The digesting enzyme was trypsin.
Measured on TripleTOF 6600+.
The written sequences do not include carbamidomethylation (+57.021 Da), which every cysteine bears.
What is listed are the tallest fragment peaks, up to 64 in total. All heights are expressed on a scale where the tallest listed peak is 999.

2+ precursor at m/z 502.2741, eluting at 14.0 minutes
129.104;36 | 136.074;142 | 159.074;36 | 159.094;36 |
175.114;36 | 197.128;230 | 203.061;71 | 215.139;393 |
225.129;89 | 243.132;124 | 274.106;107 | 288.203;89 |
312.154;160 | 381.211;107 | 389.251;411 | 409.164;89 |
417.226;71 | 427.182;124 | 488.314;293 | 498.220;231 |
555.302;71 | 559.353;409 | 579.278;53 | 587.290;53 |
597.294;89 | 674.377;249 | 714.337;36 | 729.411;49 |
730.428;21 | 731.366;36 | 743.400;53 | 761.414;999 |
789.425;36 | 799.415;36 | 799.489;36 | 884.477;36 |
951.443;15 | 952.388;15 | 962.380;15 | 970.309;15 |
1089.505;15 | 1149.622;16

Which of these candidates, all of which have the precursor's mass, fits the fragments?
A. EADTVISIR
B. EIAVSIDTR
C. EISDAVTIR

Option C, EISDAVTIR. Ion matches (b and y): 2 for A, 3 for B and 8 for C.

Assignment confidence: secure, 99%
Labelled peaks:
288.203  y2
389.251  y3
488.314  y4
559.353  y5
674.377  y6
761.414  y7
381.211  y7^2
243.132  b2
743.400  y7-H2O
312.154  b3-H2O
427.182  b4-H2O
498.220  b5-H2O
597.294  b6-H2O
215.139  a2